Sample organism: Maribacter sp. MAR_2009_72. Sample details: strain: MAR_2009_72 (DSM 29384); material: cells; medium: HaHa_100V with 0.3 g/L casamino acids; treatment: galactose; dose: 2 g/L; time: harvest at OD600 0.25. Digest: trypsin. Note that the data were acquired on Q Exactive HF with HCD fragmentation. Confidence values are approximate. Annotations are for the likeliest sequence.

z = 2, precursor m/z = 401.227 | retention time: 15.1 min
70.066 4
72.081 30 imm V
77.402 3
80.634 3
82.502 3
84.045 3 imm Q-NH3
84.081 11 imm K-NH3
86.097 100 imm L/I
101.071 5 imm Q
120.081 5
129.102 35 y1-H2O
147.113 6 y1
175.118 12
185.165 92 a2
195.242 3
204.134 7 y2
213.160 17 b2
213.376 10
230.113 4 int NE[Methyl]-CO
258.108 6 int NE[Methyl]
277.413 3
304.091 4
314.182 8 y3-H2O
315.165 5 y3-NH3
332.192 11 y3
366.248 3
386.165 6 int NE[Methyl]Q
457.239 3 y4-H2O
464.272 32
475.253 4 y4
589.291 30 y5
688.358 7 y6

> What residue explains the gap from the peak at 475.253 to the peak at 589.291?
The residue matching the gap of 114.038 is asparagine (N), residue mass 114.043.

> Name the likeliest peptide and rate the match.
1. LVNE[Methyl]QGK (0.90)